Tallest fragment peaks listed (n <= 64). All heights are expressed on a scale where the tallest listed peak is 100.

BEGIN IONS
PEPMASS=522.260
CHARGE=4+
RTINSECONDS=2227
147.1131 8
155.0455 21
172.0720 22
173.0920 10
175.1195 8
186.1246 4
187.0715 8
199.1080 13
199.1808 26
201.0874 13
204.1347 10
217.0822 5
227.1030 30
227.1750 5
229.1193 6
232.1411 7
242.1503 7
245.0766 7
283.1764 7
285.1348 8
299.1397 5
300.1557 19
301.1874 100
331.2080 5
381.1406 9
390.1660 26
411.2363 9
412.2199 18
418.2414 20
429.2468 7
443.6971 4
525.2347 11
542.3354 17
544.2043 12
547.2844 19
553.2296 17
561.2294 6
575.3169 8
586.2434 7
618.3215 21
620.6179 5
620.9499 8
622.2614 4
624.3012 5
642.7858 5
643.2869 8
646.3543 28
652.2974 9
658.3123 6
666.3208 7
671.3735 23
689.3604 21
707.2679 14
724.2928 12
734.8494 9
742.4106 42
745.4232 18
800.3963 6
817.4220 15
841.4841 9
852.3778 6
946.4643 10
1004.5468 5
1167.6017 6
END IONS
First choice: LLDEFHFTHEQAAESVGR (prob. 0.99)
Modifications: none | Molecular formula: C92H136N26O30 | Calculated monoisotopic mass: 2084.9916 Da | Share of listed intensity explained: 23% | Observed mass: 2085.011 Da | Stretches of unproven order: D3-F5, F7-H9
Peak assignments:
| m/z | ion |
|---|---|
| 175.1195 | y1 |
| 199.1808 | a2 |
| 227.1750 | b2 |
| 232.1411 | y2 |
| 331.2080 | y3 |
| 418.2414 | y4 |
| 547.2844 | y5 |
| 618.3215 | b5 |
| 620.6179 | y16+++ |
| 620.9499 | y16+++ M+1 |
| 658.3123 | y17+++ |
| 666.3208 | y12++ |
| 689.3604 | y7 |
| 734.8494 | b12++ |
| 800.3963 | y8-NH3 |
| 817.4220 | y8 |
| 946.4643 | y9 |
Another precursor seems to contribute: GNPEYYVAEIQPGK (3+, m/z 522.26): y1 147.1131, b2 172.0720, y2 204.1347, y3 301.1874, y4 429.2468, y5 542.3354, b5 561.2294, y6 671.3735, b6 724.2928, y7 742.4106, y8 841.4841, y9 1004.5468, y10 1167.6017

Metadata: Sample species: Burkholderia sp. H5.7(2011). Sample details: strain: SRS-46; genome: SAMN08567954; material: cells; treatment: untreated (no uranium); dose: 0 µM uranium; time: 1 day; medium: 4 M medium with 0.04% yeast extract. The protease used was trypsin. The mass spectrometer used for acquisition was Q Exactive.